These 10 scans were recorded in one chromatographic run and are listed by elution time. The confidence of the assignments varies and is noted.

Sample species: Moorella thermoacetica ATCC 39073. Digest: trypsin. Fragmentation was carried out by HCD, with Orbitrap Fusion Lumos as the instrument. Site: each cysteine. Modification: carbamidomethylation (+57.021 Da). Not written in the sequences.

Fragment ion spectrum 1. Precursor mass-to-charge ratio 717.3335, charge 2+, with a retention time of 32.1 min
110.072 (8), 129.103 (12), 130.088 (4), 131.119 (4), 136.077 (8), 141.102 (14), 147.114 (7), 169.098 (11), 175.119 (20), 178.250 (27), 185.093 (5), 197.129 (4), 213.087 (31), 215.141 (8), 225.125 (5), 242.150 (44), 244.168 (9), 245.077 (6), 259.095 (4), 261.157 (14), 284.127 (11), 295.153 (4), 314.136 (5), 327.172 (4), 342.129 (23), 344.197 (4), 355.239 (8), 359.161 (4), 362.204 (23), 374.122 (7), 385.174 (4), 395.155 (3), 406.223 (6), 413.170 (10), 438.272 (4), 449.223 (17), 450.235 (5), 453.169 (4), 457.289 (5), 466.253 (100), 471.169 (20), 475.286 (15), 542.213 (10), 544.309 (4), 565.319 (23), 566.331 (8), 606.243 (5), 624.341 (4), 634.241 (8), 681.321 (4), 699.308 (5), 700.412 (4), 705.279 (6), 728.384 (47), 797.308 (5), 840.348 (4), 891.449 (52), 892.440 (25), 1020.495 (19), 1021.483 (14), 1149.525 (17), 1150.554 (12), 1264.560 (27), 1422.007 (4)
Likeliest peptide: APDEEYYVPGHR as its M+1 isotope [0.99]
Observed mass: 1432.652 Da (M+1 peak)
What each peak is:
imm. H 110.072
imm. Y 136.077
a2 141.102
b2 169.098
y1 175.119
internal-PD-CO 185.093
internal-VP 197.129
internal-PD 213.087
internal-DE 245.077
internal-EE 259.095
b3 284.127
y2-NH3 295.153
internal-PDE 342.129
internal-DEE 374.122
a4 385.174
b4-H2O 395.155
b4 413.170
y4-NH3 449.223
y4 466.253
b5 542.213
y5 565.319
internal-PDEEY 634.241
y11++ 681.321
b6 705.279
y6 728.384
y7 891.449
y8 1020.495
y9 1149.525
y10 1264.560

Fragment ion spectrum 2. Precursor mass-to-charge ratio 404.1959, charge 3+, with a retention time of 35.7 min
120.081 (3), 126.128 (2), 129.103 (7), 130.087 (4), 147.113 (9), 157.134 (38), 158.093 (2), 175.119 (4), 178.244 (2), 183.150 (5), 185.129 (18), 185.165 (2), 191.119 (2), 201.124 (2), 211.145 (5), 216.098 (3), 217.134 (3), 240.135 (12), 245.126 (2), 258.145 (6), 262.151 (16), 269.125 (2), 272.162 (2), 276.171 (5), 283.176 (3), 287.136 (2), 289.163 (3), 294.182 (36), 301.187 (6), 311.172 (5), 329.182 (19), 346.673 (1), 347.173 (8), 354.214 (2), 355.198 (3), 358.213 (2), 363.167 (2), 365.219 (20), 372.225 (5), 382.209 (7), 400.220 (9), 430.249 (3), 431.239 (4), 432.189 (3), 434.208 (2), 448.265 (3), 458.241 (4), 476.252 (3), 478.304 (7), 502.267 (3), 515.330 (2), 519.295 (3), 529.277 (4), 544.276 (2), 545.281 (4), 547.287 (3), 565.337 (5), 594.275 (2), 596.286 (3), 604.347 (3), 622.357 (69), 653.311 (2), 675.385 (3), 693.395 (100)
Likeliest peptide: unassigned
Observed mass: 1209.566 Da

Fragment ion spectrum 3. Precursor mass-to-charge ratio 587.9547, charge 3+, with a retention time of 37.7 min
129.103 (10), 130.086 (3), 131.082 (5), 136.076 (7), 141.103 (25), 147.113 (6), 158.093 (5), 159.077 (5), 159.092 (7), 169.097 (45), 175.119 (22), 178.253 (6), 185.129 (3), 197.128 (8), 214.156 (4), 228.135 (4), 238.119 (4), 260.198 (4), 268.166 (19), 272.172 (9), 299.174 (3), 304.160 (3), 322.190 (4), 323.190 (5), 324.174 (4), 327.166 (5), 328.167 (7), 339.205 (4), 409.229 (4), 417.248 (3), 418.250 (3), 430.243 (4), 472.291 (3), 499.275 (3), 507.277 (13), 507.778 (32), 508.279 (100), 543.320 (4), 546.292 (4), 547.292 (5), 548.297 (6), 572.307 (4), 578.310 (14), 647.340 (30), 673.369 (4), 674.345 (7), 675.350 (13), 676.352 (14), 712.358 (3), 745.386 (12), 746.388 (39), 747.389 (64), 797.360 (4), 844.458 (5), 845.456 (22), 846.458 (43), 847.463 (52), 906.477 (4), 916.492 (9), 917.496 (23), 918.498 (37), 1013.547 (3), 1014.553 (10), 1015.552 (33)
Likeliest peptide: unidentified
Observed mass: 1760.842 Da

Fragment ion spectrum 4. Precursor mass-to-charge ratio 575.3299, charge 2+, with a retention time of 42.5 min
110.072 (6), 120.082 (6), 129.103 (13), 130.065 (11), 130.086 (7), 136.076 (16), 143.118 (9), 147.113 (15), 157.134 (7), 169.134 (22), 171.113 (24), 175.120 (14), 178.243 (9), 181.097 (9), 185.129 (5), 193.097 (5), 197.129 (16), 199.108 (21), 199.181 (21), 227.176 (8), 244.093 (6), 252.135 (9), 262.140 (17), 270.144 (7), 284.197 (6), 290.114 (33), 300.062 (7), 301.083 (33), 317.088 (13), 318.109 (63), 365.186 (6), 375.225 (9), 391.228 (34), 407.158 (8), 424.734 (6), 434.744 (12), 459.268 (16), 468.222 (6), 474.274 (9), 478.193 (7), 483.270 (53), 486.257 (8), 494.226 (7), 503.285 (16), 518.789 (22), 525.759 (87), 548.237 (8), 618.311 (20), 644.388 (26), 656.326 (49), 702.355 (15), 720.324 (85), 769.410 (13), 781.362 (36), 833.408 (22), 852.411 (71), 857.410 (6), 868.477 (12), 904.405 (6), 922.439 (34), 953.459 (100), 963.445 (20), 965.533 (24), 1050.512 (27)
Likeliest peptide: IAPSHGIIWR [0.99]
Observed mass: 1148.645 Da; Termini: one end was not made by the enzyme
What each peak is:
imm. H 110.072
a2 157.134
y1 175.120
b2 185.129
y6++ 391.228
y7++ 434.744
y8++ 483.270
y9++ 518.789
y5 644.388
y7 868.477
y8 965.533

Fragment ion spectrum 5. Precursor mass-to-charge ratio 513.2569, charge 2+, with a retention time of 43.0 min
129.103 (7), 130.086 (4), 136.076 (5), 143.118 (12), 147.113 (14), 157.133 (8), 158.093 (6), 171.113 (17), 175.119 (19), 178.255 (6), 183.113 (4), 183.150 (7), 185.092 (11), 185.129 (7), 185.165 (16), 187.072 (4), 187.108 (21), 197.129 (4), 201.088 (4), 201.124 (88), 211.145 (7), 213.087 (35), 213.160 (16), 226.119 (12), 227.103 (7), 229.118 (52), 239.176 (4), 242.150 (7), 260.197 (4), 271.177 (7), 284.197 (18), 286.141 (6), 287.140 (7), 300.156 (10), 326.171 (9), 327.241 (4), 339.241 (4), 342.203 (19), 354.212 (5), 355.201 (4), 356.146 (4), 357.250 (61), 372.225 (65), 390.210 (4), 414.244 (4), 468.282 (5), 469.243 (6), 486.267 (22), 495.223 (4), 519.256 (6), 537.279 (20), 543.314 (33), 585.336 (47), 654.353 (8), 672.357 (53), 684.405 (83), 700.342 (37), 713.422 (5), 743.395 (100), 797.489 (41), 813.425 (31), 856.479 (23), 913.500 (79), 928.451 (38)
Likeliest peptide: PDIYFQSR [0.99]
Observed mass: 1024.499 Da; Termini: one end was not made by the enzyme
What each peak is:
imm. Y 136.076
y1-NH3 158.093
y1 175.119
a2 185.092
b2 213.087
b3 326.171
y3 390.210
y4 537.279
y5 700.342
y6 813.425
y7 928.451

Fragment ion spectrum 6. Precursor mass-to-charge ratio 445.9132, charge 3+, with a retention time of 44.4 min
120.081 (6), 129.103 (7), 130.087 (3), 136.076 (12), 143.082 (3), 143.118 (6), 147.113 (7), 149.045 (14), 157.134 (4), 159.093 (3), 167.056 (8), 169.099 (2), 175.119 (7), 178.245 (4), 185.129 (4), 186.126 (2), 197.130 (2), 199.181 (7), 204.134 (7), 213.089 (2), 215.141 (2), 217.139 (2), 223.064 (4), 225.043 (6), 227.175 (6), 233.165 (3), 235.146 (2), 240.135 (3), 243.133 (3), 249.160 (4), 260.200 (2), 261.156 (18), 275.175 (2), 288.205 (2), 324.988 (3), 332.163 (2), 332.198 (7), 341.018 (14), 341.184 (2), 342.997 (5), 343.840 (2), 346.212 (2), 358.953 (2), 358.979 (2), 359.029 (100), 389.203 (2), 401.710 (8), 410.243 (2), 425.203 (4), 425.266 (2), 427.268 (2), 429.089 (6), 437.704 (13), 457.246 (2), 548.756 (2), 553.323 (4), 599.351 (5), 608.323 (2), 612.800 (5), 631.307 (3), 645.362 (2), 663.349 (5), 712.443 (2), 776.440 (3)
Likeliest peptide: GIPDANTIQHLR as its M+1 isotope [0.40]
Observed mass: 1334.718 Da (M+1 peak)
What each peak is:
a2 143.118
y1 175.119
y2 288.205
y3 425.266
y4 553.323

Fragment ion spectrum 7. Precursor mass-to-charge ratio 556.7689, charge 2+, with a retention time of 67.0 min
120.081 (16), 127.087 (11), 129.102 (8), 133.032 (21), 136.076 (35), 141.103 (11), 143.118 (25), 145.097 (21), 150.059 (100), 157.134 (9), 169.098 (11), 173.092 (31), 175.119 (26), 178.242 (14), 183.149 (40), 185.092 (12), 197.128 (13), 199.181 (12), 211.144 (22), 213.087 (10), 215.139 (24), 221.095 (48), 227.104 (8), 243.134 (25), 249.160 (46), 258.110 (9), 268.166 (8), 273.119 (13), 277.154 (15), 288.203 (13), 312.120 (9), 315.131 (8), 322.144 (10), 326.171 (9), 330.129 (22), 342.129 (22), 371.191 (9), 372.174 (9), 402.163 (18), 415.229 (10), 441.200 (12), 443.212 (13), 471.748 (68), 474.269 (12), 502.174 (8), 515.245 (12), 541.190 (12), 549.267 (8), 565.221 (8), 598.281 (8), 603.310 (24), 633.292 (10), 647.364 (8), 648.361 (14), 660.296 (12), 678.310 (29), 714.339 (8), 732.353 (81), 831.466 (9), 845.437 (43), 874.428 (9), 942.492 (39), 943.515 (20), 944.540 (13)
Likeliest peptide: LYSGQEITAM [0.99]
Observed mass: 1111.523 Da; Termini: one end was not made by the enzyme
What each peak is:
imm. Y 136.076
y1 150.059
y2 221.095
a2 249.160
internal-SGQ 273.119
b2 277.154
internal-GQE 315.131
y3 322.144
internal-QEI 371.191
internal-SGQE 402.163
b5 549.267
b6-H2O 660.296
b6 678.310
b8-H2O 874.428

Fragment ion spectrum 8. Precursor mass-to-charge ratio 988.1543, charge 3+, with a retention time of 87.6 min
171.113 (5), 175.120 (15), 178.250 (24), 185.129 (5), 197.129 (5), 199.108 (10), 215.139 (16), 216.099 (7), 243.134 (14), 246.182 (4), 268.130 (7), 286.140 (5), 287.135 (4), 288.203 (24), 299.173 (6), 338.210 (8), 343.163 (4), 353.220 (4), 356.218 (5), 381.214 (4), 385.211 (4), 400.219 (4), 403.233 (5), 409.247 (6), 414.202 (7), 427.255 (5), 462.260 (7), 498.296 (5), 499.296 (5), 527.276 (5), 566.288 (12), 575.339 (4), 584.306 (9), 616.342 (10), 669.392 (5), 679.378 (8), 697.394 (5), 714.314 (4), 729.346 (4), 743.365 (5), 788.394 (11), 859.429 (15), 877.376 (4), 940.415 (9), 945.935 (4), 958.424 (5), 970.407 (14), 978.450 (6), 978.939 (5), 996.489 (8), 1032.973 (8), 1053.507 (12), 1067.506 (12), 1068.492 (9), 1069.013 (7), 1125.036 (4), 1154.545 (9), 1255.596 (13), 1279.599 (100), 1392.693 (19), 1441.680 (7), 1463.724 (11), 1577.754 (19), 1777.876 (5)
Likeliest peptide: EIIAASQIASSTSGGFWTTGHAGDVNDLR as its M+1 isotope [0.98]
Observed mass: 2961.441 Da (M+1 peak)
What each peak is:
y1 175.120
a2 215.139
b2 243.134
internal-ASQ 287.135
y2 288.203
b3-H2O 338.210
internal-NDL 343.163
b3 356.218
internal-ASQI 400.219
y3 403.233
b4-H2O 409.247
b4 427.255
b5 498.296
y5 616.342
y7 788.394
y8 859.429
y18++ 945.935
y9 996.489
y20++ 1032.973
y10 1053.507
y21++ 1068.492
y22++ 1125.036
y11 1154.545
y12 1255.596
y13 1441.680

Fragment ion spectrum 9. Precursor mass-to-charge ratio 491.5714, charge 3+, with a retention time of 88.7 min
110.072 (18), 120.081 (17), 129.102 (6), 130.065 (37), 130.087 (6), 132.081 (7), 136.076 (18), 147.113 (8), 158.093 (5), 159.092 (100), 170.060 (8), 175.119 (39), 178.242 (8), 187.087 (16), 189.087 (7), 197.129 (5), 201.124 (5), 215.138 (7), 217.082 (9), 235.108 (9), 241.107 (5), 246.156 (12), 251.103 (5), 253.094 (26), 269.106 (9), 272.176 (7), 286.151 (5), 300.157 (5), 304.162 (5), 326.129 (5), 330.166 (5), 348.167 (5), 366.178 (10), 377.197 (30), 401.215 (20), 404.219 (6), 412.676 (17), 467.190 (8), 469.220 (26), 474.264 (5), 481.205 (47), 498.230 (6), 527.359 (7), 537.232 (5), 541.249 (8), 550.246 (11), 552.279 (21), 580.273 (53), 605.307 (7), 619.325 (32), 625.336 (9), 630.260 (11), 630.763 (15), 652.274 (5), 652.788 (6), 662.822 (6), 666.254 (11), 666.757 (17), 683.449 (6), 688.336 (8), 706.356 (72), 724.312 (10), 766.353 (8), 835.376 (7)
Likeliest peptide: HDIDVWSELMAR as its M+1 isotope [0.99]
Observed mass: 1471.692 Da (M+1 peak)
What each peak is:
imm. H 110.072
y1-NH3 158.093
imm. W 159.092
y1 175.119
internal-SE-CO 189.087
internal-SE 217.082
b4++ 241.107
y2 246.156
b2 253.094
internal-SEL 330.166
b3-H2O 348.167
b3 366.178
y3 377.197
b4 481.205
a5 552.279
b5 580.273
y5 619.325
y6 706.356
b6 766.353
b7-H2O 835.376

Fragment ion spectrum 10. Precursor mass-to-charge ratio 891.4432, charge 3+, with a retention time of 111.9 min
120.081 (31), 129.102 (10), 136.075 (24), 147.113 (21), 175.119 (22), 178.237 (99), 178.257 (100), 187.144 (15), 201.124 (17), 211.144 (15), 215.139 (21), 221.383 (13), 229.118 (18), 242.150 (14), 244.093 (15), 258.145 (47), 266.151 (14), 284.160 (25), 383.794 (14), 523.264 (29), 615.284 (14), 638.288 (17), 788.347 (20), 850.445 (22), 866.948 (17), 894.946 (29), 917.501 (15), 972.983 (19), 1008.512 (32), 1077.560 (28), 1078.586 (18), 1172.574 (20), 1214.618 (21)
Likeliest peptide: SGLAGGDVAGVGLSGQ[+0.9840]MHGAVVLDANYR [0.80]
Observed mass: 2671.308 Da
What each peak is:
imm. Y 136.075
y1 175.119
internal-GLA 242.150
b3 258.145
y4 523.264
y5 638.288
y7 850.445
y17++ 894.946
y19++ 972.983
y20++ 1008.512
y10 1077.560
y24++ 1172.574
y11 1214.618